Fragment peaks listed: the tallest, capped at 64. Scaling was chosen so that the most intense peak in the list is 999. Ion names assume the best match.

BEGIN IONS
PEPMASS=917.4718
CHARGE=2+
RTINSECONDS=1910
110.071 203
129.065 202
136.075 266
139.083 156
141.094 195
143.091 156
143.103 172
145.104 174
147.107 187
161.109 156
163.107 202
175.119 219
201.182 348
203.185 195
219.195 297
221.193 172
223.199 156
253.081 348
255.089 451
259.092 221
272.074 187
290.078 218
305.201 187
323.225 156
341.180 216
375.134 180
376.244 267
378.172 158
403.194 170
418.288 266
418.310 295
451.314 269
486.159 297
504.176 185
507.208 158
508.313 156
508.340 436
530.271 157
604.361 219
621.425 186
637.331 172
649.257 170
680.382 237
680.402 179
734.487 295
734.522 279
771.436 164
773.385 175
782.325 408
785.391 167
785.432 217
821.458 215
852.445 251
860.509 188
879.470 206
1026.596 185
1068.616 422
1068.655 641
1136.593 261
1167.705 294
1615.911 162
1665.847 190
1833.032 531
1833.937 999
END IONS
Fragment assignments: 451.314 [y1 +K(+304.21)]; 508.340 [y2 +G]; 621.425 [y3 +L]; 734.522 [y4 +L]; 1068.616 [y7 +GNY]; 1167.705 [y8 +V]; 290.078 [b2 +EC(+57.02)]; 504.176 [b4 +VD]; 272.074 [b2-H2O]; 486.159 [b4-H2O]; 1833.937 [precursor]; 136.075 [imm Y]
Sequence: EC(+57.02)VDYVGNYLLGK(+304.21)
P(correct): 99%
Share of listed intensity explained: 25%
Backbone bonds with an ion: 8 of 12
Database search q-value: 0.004

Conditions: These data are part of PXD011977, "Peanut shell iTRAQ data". Organism(s): Arachis hypogaea. Experimental condition: run type: fraction series; material: shell; extract: high-pH reversed-phase peptide fraction; itraq channels: mixed treatment conditions. The proteins had been digested by trypsin. Which instrument? TripleTOF 5600.